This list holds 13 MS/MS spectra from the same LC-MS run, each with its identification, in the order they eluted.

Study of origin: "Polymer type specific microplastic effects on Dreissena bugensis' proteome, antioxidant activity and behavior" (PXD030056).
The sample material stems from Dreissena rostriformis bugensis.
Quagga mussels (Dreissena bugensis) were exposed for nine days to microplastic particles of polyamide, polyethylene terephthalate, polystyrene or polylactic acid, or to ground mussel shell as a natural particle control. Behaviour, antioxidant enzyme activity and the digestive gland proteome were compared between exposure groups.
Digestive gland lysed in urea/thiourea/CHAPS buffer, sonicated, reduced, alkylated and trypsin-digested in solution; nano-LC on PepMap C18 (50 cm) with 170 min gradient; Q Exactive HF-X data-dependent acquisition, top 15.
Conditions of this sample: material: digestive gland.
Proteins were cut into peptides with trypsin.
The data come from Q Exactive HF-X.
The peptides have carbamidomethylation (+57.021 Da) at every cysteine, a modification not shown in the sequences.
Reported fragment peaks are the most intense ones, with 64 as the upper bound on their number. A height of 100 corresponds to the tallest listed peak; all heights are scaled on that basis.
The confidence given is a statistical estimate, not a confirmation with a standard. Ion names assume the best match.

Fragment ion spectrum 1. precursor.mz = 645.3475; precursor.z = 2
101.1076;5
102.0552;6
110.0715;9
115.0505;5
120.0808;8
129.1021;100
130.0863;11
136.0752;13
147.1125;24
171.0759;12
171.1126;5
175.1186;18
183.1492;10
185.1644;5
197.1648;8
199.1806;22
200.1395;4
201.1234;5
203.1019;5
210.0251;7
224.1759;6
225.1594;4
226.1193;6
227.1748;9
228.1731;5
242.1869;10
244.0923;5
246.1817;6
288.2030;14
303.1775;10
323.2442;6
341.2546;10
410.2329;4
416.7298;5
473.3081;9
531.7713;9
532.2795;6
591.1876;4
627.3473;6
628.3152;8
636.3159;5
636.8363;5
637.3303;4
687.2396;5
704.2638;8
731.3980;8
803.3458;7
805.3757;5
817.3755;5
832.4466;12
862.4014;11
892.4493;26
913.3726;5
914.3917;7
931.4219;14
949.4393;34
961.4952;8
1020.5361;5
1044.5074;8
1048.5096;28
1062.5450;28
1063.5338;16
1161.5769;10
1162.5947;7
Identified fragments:
m/z 147.1125: y1 +K
m/z 246.1817: y2 +V
m/z 473.3081: y4 +NL
m/z 805.3757: y7 +GCD
m/z 862.4014: y8 +G
m/z 949.4393: y9 +S
m/z 1048.5096: y10 +V
m/z 1161.5769: y11 +L
m/z 242.1869: b2 +KL
m/z 341.2546: b3 +V
m/z 817.3755: b8
m/z 931.4219: b9 +N
m/z 1044.5074: b10 +L
m/z 129.1021: y1-H2O
m/z 130.0863: y1-NH3
m/z 224.1759: b2-H2O
m/z 225.1594: b2-NH3
m/z 323.2442: b3-H2O
m/z 914.3917: b9-NH3
m/z 101.1076: a1
m/z 636.8363: parent-NH3²⁺
Best hit: KLVSGGCDNLVK 99%

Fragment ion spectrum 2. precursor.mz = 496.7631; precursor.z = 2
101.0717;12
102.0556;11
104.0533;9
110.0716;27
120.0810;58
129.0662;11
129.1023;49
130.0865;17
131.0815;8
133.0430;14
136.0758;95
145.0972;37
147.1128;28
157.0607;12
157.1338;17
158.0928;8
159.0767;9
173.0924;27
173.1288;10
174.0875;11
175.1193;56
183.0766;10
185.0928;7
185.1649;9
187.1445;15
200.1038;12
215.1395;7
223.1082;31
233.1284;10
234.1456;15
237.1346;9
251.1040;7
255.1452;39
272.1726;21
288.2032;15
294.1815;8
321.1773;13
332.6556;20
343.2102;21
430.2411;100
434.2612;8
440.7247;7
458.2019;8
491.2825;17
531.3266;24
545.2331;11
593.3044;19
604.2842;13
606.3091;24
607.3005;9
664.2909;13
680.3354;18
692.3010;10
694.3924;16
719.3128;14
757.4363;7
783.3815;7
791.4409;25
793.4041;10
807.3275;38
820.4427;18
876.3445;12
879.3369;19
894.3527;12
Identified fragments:
m/z 147.1128: y1 +K
m/z 234.1456: y2 +S
m/z 321.1773: y3 +S
m/z 434.2612: y4 +L
m/z 491.2825: y5 +G
m/z 606.3091: y6 +D
m/z 820.4427: y8 +TL
m/z 173.0924: b2 +TA
m/z 129.1023: y1-H2O
m/z 130.0865: y1-NH3
m/z 145.0972: a2
Best hit: TATLDGLSSK 90%

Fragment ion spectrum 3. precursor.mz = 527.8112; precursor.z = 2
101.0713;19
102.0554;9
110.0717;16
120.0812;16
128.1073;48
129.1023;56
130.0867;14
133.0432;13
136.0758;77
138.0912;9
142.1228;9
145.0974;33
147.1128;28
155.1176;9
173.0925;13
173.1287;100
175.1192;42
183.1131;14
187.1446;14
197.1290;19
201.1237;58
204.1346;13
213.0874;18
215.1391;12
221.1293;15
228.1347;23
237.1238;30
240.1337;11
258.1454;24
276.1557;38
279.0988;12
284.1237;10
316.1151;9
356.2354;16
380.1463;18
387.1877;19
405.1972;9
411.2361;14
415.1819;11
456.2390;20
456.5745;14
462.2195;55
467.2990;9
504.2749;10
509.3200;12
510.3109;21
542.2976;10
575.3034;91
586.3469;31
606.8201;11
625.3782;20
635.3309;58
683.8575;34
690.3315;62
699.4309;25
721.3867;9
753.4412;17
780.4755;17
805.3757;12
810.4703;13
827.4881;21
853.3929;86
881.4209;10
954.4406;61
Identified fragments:
m/z 147.1128: y1 +K
m/z 586.3469: y4 +WRP
m/z 699.4309: y5 +I
m/z 827.4881: y6 +Q
m/z 228.1347: b3 +GAV
m/z 129.1023: y1-H2O
m/z 130.0867: y1-NH3
m/z 810.4703: y6-NH3
m/z 101.0713: a2
Best hit: GAVQIWRPK 90%

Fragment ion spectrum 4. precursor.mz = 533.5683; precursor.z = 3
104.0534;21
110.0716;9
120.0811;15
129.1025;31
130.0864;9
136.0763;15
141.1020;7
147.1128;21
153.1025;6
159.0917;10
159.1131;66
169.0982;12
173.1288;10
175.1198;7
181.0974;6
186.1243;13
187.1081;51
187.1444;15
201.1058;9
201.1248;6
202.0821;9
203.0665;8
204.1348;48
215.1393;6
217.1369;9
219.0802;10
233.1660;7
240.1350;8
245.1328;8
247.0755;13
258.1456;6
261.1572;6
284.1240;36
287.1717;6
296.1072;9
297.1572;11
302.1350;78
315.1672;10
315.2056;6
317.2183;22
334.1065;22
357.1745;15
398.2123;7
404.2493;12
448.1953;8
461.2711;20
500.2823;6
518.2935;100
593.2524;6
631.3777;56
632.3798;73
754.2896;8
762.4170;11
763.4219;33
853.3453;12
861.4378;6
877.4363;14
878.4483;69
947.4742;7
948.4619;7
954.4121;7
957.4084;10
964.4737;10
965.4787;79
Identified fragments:
m/z 147.1128: y1 +K
m/z 261.1572: y2 +N
m/z 398.2123: y3 +H
m/z 593.2524: y9²⁺
m/z 957.4084: b8
m/z 129.1025: y1-H2O
m/z 130.0864: y1-NH3
m/z 754.2896: y6-NH3
m/z 258.1456: a3
m/z 104.0534: imm(M)
m/z 110.0716: imm(H)
m/z 159.0917: imm(W)
Best hit: DGIQPMWEDEHNK 90%
Apparently also in the isolation window: VSDMLGGSLGK [z=2] - b2 187.1081, y2 204.1348, b3 302.1350, y3 317.2183, y4 404.2493, y5 461.2711, y6 518.2935, y7 631.3777, y8 762.4170, y10 964.4737

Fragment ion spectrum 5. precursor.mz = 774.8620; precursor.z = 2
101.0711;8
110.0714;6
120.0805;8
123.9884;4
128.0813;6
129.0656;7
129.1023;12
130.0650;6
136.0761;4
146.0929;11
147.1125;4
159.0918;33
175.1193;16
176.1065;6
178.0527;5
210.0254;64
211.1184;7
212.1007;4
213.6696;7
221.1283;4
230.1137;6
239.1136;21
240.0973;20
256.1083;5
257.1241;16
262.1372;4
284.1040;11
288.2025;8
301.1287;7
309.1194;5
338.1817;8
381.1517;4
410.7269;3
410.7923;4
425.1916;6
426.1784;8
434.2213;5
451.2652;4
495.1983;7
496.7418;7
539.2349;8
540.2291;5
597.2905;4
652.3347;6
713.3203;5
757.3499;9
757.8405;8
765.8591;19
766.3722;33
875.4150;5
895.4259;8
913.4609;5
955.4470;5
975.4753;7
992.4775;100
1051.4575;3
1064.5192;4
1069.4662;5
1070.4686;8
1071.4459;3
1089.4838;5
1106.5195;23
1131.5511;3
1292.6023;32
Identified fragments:
m/z 175.1193: y1 +R
m/z 338.1817: y2 +Y
m/z 451.2652: y3 +I
m/z 652.3347: y5 +SN
m/z 895.4259: y7 +EN
m/z 992.4775: y8 +P
m/z 496.7418: y8²⁺
m/z 1106.5195: y9 +N
m/z 1292.6023: y10 +W
m/z 257.1241: b2 +QQ
m/z 1089.4838: y9-NH3
m/z 239.1136: b2-H2O
m/z 240.0973: b2-NH3
m/z 425.1916: b3-H2O
m/z 426.1784: b3-NH3
m/z 539.2349: b4-H2O
m/z 101.0711: a1
m/z 765.8591: parent-H2O²⁺
m/z 212.1007: internal NP
m/z 301.1287: internal WN
m/z 136.0761: imm(Y)
m/z 159.0918: imm(W)
Best hit: QQWNPENSNIYR 99%

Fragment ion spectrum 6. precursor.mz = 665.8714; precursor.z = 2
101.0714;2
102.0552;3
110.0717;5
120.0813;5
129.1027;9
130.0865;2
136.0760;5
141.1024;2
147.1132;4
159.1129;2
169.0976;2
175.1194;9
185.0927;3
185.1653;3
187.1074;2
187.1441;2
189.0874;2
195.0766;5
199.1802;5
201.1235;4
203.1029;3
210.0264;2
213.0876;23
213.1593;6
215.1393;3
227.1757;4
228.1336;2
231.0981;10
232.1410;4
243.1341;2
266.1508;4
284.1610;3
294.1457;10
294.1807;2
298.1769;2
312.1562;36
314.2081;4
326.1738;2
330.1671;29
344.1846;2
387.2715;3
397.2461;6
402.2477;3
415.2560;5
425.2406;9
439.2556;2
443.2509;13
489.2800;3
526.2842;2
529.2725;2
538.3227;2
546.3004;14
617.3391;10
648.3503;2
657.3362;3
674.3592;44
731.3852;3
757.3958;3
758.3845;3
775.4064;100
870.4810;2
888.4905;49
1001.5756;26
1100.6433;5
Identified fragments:
m/z 175.1194: y1 +R
m/z 232.1410: y2 +G
m/z 402.2477: y4 +GI
m/z 489.2800: y5 +S
m/z 546.3004: y6 +G
m/z 617.3391: y7 +A
m/z 674.3592: y8 +G
m/z 775.4064: y9 +T
m/z 888.4905: y10 +I
m/z 1001.5756: y11 +L
m/z 1100.6433: y12 +V
m/z 231.0981: b2 +ET
m/z 330.1671: b3 +V
m/z 443.2509: b4 +L
m/z 529.2725: y6-NH3
m/z 657.3362: y8-NH3
m/z 757.3958: y9-H2O
m/z 758.3845: y9-NH3
m/z 870.4810: y10-H2O
m/z 213.0876: b2-H2O
m/z 312.1562: b3-H2O
m/z 425.2406: b4-H2O
m/z 538.3227: b5-H2O
m/z 102.0552: a1
m/z 203.1029: a2
m/z 415.2560: a4
m/z 185.1653: internal VL-CO
m/z 187.1441: internal IT-CO
m/z 199.1802: internal LI-CO
m/z 201.1235: internal TV
m/z 213.1593: internal VL
m/z 215.1393: internal IT
m/z 227.1757: internal LI
m/z 228.1336: internal GIG
m/z 314.2081: internal TVL
Best hit: ETVLITGAGSGIGR 99%

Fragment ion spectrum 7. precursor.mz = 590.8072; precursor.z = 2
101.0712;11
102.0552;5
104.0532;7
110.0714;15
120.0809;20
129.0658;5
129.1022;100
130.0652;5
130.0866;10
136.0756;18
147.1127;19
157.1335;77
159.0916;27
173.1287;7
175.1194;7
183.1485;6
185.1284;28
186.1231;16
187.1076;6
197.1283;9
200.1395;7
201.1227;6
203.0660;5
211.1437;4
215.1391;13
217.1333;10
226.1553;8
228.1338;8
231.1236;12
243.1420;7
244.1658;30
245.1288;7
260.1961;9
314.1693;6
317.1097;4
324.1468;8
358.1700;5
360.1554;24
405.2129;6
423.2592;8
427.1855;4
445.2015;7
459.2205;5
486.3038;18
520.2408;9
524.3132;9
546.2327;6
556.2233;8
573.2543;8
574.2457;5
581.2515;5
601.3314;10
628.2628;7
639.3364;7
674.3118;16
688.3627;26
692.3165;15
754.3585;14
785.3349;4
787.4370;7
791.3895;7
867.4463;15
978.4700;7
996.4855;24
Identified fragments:
m/z 147.1127: y1 +K
m/z 260.1961: y2 +L
m/z 423.2592: y3 +Y
m/z 524.3132: y4 +T
m/z 639.3364: y5 +D
m/z 754.3585: y6 +D
m/z 867.4463: y7 +L
m/z 996.4855: y8 +E
m/z 185.1284: b2 +AI
m/z 314.1693: b3 +E
m/z 129.1022: y1-H2O
m/z 130.0866: y1-NH3
m/z 978.4700: y8-H2O
m/z 157.1335: a2
m/z 102.0552: imm(E)
m/z 136.0756: imm(Y)
Best hit: AIELDDTYLK 99%

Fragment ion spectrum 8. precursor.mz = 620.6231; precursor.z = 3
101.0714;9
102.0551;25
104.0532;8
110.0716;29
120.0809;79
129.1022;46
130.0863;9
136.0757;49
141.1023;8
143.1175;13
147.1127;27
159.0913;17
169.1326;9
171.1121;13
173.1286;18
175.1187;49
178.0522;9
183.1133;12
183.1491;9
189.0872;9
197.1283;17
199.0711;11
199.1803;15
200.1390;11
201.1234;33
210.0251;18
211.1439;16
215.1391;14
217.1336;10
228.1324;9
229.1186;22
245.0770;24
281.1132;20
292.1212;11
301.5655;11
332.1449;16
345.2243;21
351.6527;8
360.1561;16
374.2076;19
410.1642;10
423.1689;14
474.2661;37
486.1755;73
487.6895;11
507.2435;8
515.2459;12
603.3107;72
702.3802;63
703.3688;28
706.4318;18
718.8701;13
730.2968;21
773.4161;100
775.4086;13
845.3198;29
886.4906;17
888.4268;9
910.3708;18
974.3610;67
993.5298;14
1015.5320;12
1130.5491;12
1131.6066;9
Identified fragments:
m/z 175.1187: y1 +R
m/z 345.2243: y3 +AV
m/z 474.2661: y4 +E
m/z 603.3107: y5 +E
m/z 702.3802: y6 +V
m/z 773.4161: y7 +A
m/z 886.4906: y8 +I
m/z 1015.5320: y9 +E
m/z 1130.5491: y10 +D
m/z 486.1755: b4
m/z 292.1212: b5²⁺ +P
m/z 730.2968: b6 +F
m/z 845.3198: b7 +D
m/z 423.1689: b7²⁺
m/z 974.3610: b8 +E
m/z 487.6895: b8²⁺
m/z 910.3708: b8-CH4SO
m/z 143.1175: internal AV-CO
m/z 171.1121: internal AV
m/z 201.1234: internal VE-CO
m/z 229.1186: internal VE
m/z 245.0770: internal DE
m/z 360.1561: internal PFD
m/z 102.0551: imm(E)
m/z 104.0532: imm(M)
m/z 110.0716: imm(H)
m/z 120.0809: imm(F)
Best hit: HSM[+15.9949]NPFDEIAVEEAVR 99%

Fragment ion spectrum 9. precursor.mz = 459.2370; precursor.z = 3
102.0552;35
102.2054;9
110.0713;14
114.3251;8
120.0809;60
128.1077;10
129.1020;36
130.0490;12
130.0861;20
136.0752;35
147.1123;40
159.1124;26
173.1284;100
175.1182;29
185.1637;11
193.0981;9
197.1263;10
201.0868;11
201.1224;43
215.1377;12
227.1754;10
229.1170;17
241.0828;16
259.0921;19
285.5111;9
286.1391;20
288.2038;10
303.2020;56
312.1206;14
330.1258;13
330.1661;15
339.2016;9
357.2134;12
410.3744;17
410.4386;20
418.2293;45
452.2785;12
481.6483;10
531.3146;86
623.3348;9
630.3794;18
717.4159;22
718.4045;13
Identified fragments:
m/z 147.1123: y1 +K
m/z 303.2020: y3 +GV
m/z 418.2293: y4 +D
m/z 531.3146: y5 +L
m/z 630.3794: y6 +V
m/z 717.4159: y7 +S
m/z 201.1224: b2 +SL
m/z 330.1661: b3 +E
m/z 129.1020: y1-H2O
m/z 130.0861: y1-NH3
m/z 173.1284: a2
m/z 201.0868: internal EA
m/z 229.1170: internal LD
m/z 241.0828: internal EE-H2O
m/z 259.0921: internal EE
m/z 286.1391: internal LDG
m/z 102.0552: imm(E)
Best hit: SLEEAESVLDGVK 99%

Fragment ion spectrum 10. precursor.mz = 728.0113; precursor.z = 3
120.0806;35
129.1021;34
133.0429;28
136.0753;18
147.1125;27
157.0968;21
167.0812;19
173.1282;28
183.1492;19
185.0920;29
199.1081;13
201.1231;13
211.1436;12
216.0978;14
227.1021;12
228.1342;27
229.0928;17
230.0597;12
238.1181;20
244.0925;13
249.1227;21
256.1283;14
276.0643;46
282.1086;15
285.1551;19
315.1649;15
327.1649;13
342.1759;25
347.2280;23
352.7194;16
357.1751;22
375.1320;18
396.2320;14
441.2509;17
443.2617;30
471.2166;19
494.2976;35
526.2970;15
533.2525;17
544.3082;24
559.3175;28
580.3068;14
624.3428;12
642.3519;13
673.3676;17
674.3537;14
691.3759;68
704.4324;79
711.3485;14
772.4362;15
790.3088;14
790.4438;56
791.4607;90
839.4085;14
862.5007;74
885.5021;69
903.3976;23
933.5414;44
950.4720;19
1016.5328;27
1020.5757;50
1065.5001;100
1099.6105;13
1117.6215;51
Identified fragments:
m/z 147.1125: y1 +K
m/z 580.3068: y5
m/z 711.3485: y6 +M
m/z 839.4085: y7 +Q
m/z 1065.5001: y9 +PE
m/z 533.2525: y9²⁺
m/z 201.1231: b2 +SL
m/z 790.3088: b6
m/z 903.3976: b7 +I
m/z 129.1021: y1-H2O
m/z 173.1282: a2
m/z 120.0806: imm(F)
m/z 133.0429: imm(C(cam))
m/z 136.0753: imm(Y)
Best hit: SLYEHCIITPEQMTQGFK 90%

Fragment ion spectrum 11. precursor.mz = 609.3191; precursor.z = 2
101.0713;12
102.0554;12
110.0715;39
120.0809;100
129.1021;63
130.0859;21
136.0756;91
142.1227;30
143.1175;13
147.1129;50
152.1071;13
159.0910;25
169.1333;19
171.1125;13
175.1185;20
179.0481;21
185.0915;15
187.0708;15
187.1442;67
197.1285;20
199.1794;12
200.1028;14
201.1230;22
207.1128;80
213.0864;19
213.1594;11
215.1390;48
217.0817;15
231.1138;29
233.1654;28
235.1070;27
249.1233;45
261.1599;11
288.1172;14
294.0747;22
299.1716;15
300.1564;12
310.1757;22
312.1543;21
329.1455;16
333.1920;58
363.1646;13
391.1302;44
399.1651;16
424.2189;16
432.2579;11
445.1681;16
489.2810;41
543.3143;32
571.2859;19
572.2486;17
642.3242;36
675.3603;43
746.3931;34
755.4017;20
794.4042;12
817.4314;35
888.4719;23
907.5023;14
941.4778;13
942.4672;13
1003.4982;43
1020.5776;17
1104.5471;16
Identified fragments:
m/z 147.1129: y1 +K
m/z 333.1920: y2 +W
m/z 432.2579: y3 +V
m/z 489.2810: y4 +G
m/z 675.3603: y5 +W
m/z 746.3931: y6 +A
m/z 817.4314: y7 +A
m/z 888.4719: y8 +A
m/z 1003.4982: y9 +D
m/z 1104.5471: y10 +T
m/z 215.1390: b2 +LT
m/z 129.1021: y1-H2O
m/z 130.0859: y1-NH3
m/z 197.1285: b2-H2O
m/z 312.1543: b3-H2O
m/z 187.1442: a2
m/z 288.1172: internal TDA
m/z 329.1455: internal DAAA
m/z 159.0910: imm(W)
Best hit: LTDAAAWGVWK 99%
Apparently also in the isolation window: EFADIAFNYK [z=2] - y2 310.1757, y3 424.2189, y4 571.2859, y5 642.3242, y8 941.4778

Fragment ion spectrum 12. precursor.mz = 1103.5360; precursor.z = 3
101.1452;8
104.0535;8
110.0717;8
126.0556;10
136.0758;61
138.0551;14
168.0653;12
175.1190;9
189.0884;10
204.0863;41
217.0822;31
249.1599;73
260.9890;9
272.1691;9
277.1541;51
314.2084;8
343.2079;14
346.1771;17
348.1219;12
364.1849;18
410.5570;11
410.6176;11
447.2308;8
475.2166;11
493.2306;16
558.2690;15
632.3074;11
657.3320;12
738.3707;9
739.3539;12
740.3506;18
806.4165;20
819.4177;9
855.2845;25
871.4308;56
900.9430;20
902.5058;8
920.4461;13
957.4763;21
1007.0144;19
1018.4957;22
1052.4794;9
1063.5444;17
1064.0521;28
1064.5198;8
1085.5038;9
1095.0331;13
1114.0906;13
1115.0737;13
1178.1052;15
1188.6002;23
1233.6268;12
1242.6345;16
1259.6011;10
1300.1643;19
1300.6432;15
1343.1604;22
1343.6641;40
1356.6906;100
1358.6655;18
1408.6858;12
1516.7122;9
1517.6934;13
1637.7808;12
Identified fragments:
m/z 175.1190: y1 +R
m/z 272.1691: y2 +P
m/z 343.2079: y3 +A
m/z 871.4308: y8
m/z 1018.4957: y9 +F
m/z 1188.6002: y11 +GL
m/z 1356.6906: y13 +PA
m/z 1637.7808: y16 +SGH
m/z 819.4177: y16²⁺
m/z 900.9430: y17²⁺ +Y
m/z 957.4763: y18²⁺ +L
m/z 1007.0144: y19²⁺ +V
m/z 1063.5444: y20²⁺ +L
m/z 1114.0906: y21²⁺ +T
m/z 1178.1052: y22²⁺ +Q
m/z 1343.1604: y25²⁺ +SDQ
m/z 1408.6858: y26²⁺ +M
m/z 1516.7122: y28²⁺ +SE
m/z 277.1541: b2 +YL
m/z 364.1849: b3 +S
m/z 493.2306: b4 +E
m/z 1242.6345: y12-NH3
m/z 738.3707: y14-H2O²⁺
m/z 1233.6268: y23-NH3²⁺
m/z 346.1771: b3-H2O
m/z 475.2166: b4-H2O
m/z 1052.4794: b19-NH3²⁺
m/z 1259.6011: b23-NH3²⁺
m/z 249.1599: a2
m/z 189.0884: internal SE-CO
m/z 217.0822: internal SE
m/z 314.2084: internal TLV
m/z 348.1219: internal SEM
m/z 104.0535: imm(M)
m/z 110.0717: imm(H)
m/z 136.0758: imm(Y)
m/z 1064.0521: y20²⁺ isotope
m/z 1343.6641: y25²⁺ isotope
Best hit: YLSEMSDQQTLVLYSGHPAGLFPSNTEAPR 99%

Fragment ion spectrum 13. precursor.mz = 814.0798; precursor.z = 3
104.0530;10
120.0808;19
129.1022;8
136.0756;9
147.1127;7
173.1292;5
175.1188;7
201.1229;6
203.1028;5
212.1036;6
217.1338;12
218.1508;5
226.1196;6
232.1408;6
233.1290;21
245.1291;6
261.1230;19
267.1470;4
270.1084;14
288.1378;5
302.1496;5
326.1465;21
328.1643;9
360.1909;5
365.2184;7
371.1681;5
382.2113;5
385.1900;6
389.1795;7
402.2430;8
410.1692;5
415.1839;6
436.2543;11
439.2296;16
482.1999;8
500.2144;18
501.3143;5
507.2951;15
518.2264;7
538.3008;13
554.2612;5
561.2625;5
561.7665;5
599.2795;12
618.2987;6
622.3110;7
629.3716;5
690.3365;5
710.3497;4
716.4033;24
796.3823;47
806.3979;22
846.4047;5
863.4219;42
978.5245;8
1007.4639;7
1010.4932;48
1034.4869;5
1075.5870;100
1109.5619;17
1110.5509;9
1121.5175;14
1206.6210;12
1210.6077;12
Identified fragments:
m/z 175.1188: y1 +R
m/z 232.1408: y2 +G
m/z 402.2430: y4 +AV
m/z 501.3143: y5 +V
m/z 629.3716: y6 +Q
m/z 716.4033: y7 +S
m/z 978.5245: y9 +YV
m/z 1075.5870: y10 +P
m/z 538.3008: y10²⁺
m/z 1206.6210: y11 +M
m/z 415.1839: b4
m/z 796.3823: b8
m/z 1007.4639: b10 +PN
m/z 1121.5175: b11 +N
m/z 326.1465: internal PNN
m/z 360.1909: internal PYV
m/z 439.2296: internal PNNL
m/z 104.0530: imm(M)
m/z 136.0756: imm(Y)
Best hit: IGEDPQGVPNNLMPYVSQVAVGR 99%